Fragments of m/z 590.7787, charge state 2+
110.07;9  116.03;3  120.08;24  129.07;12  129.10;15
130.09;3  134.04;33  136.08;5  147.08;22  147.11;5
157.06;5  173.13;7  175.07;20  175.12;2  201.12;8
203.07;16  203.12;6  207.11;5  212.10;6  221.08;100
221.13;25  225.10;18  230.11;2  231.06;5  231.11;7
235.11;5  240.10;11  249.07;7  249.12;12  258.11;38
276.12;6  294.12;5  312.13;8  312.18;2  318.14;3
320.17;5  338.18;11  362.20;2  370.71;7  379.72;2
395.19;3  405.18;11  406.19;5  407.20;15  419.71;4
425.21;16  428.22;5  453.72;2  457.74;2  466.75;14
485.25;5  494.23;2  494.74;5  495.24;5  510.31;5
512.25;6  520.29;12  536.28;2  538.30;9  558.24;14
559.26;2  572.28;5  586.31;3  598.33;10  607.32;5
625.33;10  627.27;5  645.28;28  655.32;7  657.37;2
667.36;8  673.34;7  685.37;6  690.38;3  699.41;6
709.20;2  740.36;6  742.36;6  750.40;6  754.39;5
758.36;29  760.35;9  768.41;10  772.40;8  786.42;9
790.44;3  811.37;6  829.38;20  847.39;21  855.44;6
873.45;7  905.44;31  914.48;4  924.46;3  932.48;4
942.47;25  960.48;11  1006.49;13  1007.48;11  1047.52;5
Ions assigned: 134.04 -> y1; 221.08 -> y2; 558.24 -> y5; 645.28 -> y6; 758.36 -> y7; 905.44 -> y8; 1006.49 -> y9; 175.07 -> b2; 276.12 -> b3; 536.28 -> b5; 760.35 -> b7; 847.39 -> b8; 960.48 -> b9; 1047.52 -> b10; 116.03 -> y1-18; 203.07 -> y2-18; 627.27 -> y6-18; 740.36 -> y7-18; 494.74 -> y9-18(2+); 495.24 -> y9-17(2+); 157.06 -> b2-18; 258.11 -> b3-18; 405.18 -> b4-18; 742.36 -> b7-18; 829.38 -> b8-18; 942.47 -> b9-18; 147.08 -> a2; 932.48 -> a9; 173.13 -> internal-LS-28; 201.12 -> internal-LS; 221.13 -> internal-TF-28; 225.10 -> internal-SH; 231.11 -> internal-TF-18; 249.12 -> internal-TF; 294.12 -> internal-SHS-18; 312.13 -> internal-SHS; 320.17 -> internal-LSH-18; 338.18 -> internal-LSH; 362.20 -> internal-TFL; 425.21 -> internal-LSHS; 485.25 -> internal-FLSH; 110.07 -> H immonium; 120.08 -> F immonium
Sequence: SSTFLSHSISN[Deamidated]
ID confidence: firm
Mods: deamidation on N11
Theoretical neutral mass: 1179.5408 Da
Mass error: +1.7 ppm
Protein: Nucleoporin Nup43 (NUP43, Q8NFH3)
Taxon: Homo sapiens
Order not fixed by the main ion series: none

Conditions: This sample is of Homo sapiens origin. Method used for fragmentation: HCD.